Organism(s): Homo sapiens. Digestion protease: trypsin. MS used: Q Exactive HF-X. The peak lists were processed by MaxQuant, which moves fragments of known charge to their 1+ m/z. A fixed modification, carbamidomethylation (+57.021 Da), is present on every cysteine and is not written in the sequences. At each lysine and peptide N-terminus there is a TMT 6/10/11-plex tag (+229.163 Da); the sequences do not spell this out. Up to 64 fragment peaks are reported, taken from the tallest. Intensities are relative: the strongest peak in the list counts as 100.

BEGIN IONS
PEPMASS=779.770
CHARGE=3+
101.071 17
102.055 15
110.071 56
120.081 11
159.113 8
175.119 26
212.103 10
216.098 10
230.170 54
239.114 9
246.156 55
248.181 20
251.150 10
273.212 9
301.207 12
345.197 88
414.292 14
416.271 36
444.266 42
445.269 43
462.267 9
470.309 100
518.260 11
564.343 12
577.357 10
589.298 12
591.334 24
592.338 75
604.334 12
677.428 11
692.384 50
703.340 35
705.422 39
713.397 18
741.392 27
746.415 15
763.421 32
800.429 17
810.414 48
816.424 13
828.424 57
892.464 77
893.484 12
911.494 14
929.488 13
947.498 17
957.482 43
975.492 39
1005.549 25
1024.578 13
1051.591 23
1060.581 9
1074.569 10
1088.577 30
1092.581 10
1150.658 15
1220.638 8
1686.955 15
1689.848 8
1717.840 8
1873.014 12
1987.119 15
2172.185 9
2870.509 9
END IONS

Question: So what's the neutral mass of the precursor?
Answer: A neutral mass of 2336.288 Da follows from (m/z − 1.00728) × 3.

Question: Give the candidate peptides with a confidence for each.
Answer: AVGM(ox)HSFLVVGPQALDPVVR
Probability correct: 99%

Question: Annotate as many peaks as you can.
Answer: 470.309 y4 | 828.424 b6 | 110.071 imm(H) | 230.170 tag ion | 810.414 b6-H2O | 957.482 b7-H2O | 975.492 b7 | 1088.577 b8 | 741.392 b5 | 175.119 y1 | 1051.591 y10 | 713.397 a5 | 947.498 a7 | 800.429 a6 | 101.071 imm(Q) | 1150.658 y11 | 911.494 b7-CH4SO | 1024.578 b8-CH4SO | 301.207 b1 | 604.334 b4 | 120.081 imm(F) | 1060.581 a8 | 273.212 a1